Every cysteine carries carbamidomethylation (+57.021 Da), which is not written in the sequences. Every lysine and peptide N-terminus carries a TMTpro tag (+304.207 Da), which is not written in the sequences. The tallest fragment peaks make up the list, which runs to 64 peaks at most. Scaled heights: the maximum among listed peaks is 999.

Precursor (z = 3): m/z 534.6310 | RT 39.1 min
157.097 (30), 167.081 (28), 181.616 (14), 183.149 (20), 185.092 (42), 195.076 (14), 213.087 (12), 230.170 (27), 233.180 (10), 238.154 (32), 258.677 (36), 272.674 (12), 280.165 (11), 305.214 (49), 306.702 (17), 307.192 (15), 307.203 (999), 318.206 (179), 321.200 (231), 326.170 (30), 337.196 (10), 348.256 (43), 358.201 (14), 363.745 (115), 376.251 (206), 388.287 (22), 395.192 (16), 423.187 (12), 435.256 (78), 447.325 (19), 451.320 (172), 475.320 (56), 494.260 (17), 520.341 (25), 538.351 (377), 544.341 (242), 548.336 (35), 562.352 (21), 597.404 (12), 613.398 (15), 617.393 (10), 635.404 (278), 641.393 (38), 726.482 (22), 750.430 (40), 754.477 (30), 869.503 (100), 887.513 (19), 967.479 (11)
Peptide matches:
* AVS(+79.97)PLDPSK | 99%
Mods: phosphorylation on S3
Calculated mass: 1600.8723 Da
Precursor error: -0.7 ppm
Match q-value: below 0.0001
Protein match: AT-rich interactive domain-containing protein 5B (ARID5B, Q14865)
Protein positions: 1030-1038
Taxon: Homo sapiens
Observed mass: 1600.871 Da
Residues the ladder does not order: S3-L5
Peak identities:
157.10  internal PS-CO
167.08  internal PS-H2O
185.09  internal PS
213.09  internal DP
305.21  intact tag
318.21  y3(2+)
326.17  internal PLD
348.26  a1
376.25  b1
447.33  a2
451.32  y1
475.32  b2
520.34  y2-H2O
538.35  y2
544.34  b3-H3PO4
617.39  y3-H2O
635.40  y3
641.39  b4-H3PO4
750.43  y4
754.48  b5-H3PO4
869.50  b6-H3PO4
967.48  b6

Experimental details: Source organism: Homo sapiens. Urea lysis, reduction/alkylation, LysC/trypsin digestion, TMT16 labelling, pooling, Fe-NTA phosphopeptide enrichment, StageTip desalting; hrMS2 on Orbitrap Eclipse (flow-through fractionated by basic reverse phase for RTS-SPS-MS3). The sample: strain: RPE1; material: cells; tmt mix: wild type and Cdh1 mutant, barasertib and untreated. The sample was digested using trypsin. These are HCD spectra acquired on Orbitrap Eclipse.